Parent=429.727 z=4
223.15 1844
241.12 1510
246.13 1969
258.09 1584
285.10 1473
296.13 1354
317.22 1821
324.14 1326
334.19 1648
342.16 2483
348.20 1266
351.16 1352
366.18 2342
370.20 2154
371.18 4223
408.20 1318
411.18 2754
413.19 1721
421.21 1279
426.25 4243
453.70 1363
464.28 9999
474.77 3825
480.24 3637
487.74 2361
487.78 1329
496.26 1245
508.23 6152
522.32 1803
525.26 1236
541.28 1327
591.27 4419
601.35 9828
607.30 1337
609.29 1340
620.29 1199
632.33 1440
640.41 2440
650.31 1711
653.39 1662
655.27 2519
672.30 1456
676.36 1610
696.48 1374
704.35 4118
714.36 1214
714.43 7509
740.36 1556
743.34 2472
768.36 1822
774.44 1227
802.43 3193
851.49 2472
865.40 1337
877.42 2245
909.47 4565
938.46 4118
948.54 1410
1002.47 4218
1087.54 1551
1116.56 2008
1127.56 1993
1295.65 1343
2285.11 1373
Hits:
- PC[Carbamidomethyl]LHM[Oxidation]LPHLHFGLK | very strong
Chemical formula: C79H122N22O17S2; Calculated mass: 1714.8800 Da; Intensity explained: 55%; Cleavages seen: 10 of 13; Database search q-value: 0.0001
Matched peaks:
464.28  y4
601.35  y5
714.43  y6
508.23  b4
591.27  b5-CH4SO
426.25  y7++
371.18  b3
1002.47  b8
704.35  b6-CH4SO
938.46  b8-CH4SO
474.77  y8++
480.24  a4
411.18  int(C[Carbamidomethyl]LH)
655.27  b5
851.49  y7
768.36  b6
317.22  y3
258.09  b2
740.36  a6
632.33  int(PHLHF)
948.54  y8
865.40  b7
348.20  int(LPH)

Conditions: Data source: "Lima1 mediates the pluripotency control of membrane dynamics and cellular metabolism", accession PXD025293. The sample analysed here came from Mus musculus. Conditions of this sample: treatment: proximity-dependent biotinylation of Lima1 interactors; extract: anti-biotin antibody enrichment of biotinylated peptides. Proteins were subjected to digestion with trypsin. The spectra were recorded on timsTOF Pro. Charge deconvolution was applied to those fragments whose charge was readable.